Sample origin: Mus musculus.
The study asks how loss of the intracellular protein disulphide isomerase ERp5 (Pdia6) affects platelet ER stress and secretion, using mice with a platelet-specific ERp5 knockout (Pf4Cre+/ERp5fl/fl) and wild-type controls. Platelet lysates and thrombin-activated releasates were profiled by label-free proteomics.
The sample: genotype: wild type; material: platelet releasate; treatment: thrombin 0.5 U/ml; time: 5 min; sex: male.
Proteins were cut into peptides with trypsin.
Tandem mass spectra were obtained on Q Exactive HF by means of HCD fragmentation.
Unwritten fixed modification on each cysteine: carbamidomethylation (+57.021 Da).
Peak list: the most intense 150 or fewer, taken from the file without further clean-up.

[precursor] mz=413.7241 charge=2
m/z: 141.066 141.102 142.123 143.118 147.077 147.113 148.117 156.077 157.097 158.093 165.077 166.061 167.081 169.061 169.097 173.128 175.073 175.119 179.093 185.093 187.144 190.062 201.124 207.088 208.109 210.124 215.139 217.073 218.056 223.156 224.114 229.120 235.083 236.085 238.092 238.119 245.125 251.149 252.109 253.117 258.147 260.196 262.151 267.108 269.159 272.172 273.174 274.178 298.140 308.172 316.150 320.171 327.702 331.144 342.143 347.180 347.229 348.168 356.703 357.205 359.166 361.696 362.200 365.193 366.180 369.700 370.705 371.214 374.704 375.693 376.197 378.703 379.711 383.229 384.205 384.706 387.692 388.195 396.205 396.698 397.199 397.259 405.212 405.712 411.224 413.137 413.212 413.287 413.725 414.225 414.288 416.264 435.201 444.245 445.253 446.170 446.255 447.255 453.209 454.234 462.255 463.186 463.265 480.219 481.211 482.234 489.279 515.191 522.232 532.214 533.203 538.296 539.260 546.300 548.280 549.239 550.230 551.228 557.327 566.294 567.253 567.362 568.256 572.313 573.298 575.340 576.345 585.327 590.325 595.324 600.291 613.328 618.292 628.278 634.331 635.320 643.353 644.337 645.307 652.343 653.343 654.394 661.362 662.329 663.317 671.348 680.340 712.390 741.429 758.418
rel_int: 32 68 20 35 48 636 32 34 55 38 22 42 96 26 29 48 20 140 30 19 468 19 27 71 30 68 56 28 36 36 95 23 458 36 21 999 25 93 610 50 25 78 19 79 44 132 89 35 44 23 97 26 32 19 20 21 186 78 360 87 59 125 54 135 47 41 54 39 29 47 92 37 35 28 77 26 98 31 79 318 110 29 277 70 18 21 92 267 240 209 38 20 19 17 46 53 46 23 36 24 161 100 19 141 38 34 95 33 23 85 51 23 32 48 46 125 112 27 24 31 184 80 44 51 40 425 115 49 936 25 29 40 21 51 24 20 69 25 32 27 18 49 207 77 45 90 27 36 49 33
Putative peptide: NHLDSLK
P(correct): 0.99
Mods: none | Theoretical neutral mass: 825.4345 Da | Precursor mass error: -1.0 ppm | Matched intensity: 40% | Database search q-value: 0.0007 | Precursor neutral mass: 825.434 Da | Specificity: one end was not made by the enzyme | Stretches of unproven order: none
Interpreted peaks: 147.113 = y1+, 148.117 = y1+ M+1, 224.114 = a2+, 235.083 = b2-NH3+, 236.085 = b2-NH3+ M+1, 252.109 = b2+, 260.196 = y2+, 298.140 = int. LDS-H2O, 316.150 = int. LDS, 347.180 = b3-H2O+, 347.229 = y3+, 348.168 = b3-NH3+, 356.703 = y6++, 357.205 = y6++ M+1, 365.193 = b3+, 366.180 = int. HLD, 405.212 = precursor-NH3++, 405.712 = precursor-NH3++ M+1, 413.725 = precursor++, 414.225 = precursor++ M+1, 444.245 = y4-H2O+, 453.209 = int. HLDS, 462.255 = y4+, 480.219 = b4+, 539.260 = a5+, 549.239 = b5-H2O+, 550.230 = b5-NH3+, 557.327 = y5-H2O+, 567.253 = b5+, 568.256 = b5+ M+1, 575.340 = y5+, 576.345 = y5+ M+1, 652.343 = a6+, 653.343 = a6+ M+1, 662.329 = b6-H2O+, 680.340 = b6+